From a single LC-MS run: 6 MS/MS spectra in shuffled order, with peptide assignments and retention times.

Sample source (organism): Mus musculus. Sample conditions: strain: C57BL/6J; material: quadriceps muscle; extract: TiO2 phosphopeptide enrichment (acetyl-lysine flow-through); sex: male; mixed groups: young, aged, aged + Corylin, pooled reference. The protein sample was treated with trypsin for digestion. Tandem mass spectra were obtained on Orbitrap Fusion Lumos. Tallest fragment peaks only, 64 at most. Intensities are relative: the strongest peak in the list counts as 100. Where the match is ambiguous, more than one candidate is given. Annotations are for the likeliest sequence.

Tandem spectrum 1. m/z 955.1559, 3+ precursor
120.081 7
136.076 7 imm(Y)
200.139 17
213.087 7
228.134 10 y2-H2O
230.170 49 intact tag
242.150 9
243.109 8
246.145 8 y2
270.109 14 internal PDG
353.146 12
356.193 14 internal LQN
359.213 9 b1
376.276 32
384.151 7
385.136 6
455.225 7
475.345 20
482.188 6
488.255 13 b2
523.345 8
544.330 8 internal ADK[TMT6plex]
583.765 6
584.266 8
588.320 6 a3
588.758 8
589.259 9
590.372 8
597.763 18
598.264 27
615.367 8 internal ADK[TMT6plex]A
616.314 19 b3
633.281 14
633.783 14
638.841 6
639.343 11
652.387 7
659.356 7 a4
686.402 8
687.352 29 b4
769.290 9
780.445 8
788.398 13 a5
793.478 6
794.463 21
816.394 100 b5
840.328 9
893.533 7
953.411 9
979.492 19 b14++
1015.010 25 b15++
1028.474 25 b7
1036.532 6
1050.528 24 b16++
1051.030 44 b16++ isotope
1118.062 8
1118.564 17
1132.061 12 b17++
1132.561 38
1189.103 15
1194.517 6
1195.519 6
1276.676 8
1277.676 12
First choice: [TMT6plex]-EEQAEPDGTEVADK[TMT6plex]AAYLQNLN
ID confidence: 98%
Eluted at 60.6 min

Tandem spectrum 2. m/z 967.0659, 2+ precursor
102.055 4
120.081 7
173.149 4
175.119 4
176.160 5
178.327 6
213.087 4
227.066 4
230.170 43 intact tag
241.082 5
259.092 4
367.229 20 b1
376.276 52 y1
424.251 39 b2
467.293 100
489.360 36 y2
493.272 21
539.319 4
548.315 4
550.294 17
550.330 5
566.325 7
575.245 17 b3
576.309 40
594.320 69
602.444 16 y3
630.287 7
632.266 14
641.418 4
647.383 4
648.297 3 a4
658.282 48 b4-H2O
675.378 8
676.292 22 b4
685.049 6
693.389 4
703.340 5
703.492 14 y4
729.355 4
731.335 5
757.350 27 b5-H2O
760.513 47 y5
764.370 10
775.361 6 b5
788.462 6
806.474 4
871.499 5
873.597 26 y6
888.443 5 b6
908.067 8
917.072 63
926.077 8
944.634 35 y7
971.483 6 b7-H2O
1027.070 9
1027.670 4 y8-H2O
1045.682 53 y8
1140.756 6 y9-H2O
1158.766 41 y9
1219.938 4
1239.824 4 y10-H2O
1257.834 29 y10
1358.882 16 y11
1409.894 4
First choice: [TMT6plex]-HGC[Trioxidation]TVLTALGTILK[TMT6plex]
ID confidence: 90%
Eluted at 81.7 min

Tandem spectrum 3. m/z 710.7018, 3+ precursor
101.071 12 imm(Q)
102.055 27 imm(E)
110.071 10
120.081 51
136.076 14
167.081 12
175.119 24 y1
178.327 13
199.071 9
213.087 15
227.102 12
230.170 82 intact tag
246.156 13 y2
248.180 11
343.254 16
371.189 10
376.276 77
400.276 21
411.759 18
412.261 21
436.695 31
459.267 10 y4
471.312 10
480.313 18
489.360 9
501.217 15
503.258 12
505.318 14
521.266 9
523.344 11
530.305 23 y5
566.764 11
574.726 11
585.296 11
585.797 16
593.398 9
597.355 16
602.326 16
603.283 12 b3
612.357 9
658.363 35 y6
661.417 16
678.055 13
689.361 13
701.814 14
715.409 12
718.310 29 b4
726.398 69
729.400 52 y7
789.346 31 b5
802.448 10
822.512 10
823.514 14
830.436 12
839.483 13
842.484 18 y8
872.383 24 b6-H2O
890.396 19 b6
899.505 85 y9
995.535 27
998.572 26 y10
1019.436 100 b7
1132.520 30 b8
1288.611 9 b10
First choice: [TMT6plex]-N[Deamidated]EEDATELVGLAQAVNAR
ID confidence: 98%
Eluted at 67.3 min

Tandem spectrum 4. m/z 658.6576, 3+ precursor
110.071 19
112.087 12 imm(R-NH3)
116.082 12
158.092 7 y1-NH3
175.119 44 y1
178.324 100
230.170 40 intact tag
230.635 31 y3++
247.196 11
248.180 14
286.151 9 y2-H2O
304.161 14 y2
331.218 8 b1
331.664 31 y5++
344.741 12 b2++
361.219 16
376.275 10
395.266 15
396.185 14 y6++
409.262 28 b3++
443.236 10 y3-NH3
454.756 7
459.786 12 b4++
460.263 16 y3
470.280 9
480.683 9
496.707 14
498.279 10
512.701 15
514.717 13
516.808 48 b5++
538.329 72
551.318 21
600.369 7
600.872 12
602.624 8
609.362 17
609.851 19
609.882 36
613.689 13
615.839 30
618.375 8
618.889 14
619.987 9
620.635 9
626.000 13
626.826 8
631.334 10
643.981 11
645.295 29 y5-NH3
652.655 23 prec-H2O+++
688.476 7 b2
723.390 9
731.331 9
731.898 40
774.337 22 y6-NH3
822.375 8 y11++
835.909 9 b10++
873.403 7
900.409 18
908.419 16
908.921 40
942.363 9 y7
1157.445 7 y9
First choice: [TMT6plex]-TK[TMT6plex]ETNC[Trioxidation]ESDRER
ID confidence: 90%
Eluted at 13.1 min

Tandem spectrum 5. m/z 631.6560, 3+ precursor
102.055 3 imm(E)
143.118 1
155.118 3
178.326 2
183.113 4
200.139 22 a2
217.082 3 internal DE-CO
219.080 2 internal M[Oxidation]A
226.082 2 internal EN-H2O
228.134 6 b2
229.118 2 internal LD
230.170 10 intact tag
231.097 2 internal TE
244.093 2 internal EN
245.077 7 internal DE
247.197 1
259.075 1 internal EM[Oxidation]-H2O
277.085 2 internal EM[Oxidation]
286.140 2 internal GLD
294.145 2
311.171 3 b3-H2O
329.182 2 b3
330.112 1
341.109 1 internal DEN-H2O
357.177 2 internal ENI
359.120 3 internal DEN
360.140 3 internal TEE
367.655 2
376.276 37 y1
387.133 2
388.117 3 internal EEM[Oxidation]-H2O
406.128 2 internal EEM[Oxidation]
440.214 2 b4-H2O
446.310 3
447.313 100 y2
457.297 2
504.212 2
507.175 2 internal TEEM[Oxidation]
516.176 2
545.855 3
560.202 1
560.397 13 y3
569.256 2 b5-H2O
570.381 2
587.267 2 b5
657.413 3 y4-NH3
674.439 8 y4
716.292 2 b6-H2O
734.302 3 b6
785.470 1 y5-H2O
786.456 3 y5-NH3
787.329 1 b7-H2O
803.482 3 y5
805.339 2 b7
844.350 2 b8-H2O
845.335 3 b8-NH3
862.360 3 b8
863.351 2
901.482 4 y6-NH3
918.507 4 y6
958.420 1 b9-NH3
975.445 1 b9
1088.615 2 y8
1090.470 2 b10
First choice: NLTEEM[Oxidation]AGLDENIAK[TMT6plex]
ID confidence: 99%
Eluted at 46.1 min

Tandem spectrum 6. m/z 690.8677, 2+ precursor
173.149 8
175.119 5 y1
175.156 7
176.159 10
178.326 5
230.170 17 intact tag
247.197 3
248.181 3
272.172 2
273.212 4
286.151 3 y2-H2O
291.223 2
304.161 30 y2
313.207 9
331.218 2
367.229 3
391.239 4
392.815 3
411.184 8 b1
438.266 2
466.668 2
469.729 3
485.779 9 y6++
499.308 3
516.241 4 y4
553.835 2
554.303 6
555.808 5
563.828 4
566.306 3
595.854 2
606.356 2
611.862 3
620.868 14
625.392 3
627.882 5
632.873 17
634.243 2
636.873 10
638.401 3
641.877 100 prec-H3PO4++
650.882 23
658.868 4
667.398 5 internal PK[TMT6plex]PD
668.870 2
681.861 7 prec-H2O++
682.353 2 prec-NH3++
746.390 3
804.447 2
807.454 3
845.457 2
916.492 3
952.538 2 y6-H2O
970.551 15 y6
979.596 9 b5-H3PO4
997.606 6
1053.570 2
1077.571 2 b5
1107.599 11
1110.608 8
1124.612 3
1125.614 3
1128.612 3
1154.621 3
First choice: [TMT6plex]-T[Phospho]PK[TMT6plex]PDER
ID confidence: 95%
Eluted at 16.6 min